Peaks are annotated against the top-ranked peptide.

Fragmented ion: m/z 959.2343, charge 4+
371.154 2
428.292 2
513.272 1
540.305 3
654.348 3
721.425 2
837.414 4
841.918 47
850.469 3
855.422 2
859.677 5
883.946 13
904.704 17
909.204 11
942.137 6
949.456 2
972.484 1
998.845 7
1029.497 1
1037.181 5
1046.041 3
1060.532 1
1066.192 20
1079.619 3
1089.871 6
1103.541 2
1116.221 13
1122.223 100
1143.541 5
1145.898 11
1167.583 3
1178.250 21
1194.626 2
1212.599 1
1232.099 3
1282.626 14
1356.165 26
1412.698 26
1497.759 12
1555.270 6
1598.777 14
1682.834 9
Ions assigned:
m/z 1122.223: y30+++
m/z 1356.165: y23++
m/z 1412.698: y24++
m/z 1178.250: y32+++
m/z 1066.192: y28+++
m/z 1598.777: y28++
m/z 1282.626: y22++
m/z 883.946: y32++++
m/z 1497.759: y26++
m/z 1145.898: y31+++
m/z 909.204: y33++++
m/z 1682.834: y30++
m/z 998.845: y26+++
m/z 942.137: y24+++
m/z 1089.871: y29+++
m/z 1555.270: y27++
m/z 1037.181: y27+++
m/z 540.305: y9++
m/z 1167.583: y20++
m/z 850.469: y7
m/z 1046.041: y18++
m/z 1232.099: y21++
m/z 1079.619: y9
m/z 371.154: internal PASD
m/z 1103.541: y19++
m/z 1194.626: y10
m/z 855.422: y22+++
m/z 721.425: y6
First choice: ISTPAPASDGLLFTEQDRPNGQAC(cam)LDTKEFNILSK (prob. 99%)
PTMs: carbamidomethylation on C24; Elemental formula: C166H265N45O57S; Cleavages seen: 19 of 34; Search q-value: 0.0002; Source protein: Bifunctional nuclease 1 (BBD1, Q9FWS6); Measured neutral mass: 3832.908 Da

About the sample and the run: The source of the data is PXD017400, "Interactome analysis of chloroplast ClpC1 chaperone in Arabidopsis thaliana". The sample was sourced from Arabidopsis thaliana. The protease here was trypsin. Data were collected on Q Exactive.